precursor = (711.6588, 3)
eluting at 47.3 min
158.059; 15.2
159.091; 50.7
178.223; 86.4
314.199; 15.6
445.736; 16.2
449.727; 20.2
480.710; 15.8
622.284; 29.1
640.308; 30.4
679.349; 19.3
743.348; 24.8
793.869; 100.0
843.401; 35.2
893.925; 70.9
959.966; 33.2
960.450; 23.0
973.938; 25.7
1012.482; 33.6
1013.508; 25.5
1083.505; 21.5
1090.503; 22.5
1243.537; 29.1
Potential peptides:
1) WC(cam)TVTK(gg)C(cam)AGGHDDATLAR (0.99)
Modifications: carbamidomethylation on C2, a diglycine remnant of ubiquitin on K6 and carbamidomethylation on C7
Mass error: +0.8 ppm
Share of listed intensity explained: 59%
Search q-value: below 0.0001
Source protein: DNA ligase 3 (LIG3, P49916)
Residues: 723-740
Organism: Homo sapiens
Measured neutral mass: 2131.955 Da
Annotated peaks: imm W = 159.091, y8++ = 449.727, y12++ = 622.284, y13++ = 743.348, y14++ = 793.869, y15++ = 843.401, y16++ = 893.925, y17++ = 973.938, y10 = 1012.482, y11 = 1083.505, y12 = 1243.537

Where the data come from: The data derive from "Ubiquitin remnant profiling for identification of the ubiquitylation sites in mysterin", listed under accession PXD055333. organism=Homo sapiens. Proteolytic enzyme: trypsin. Instrument: Orbitrap Fusion Lumos; fragmentation: HCD.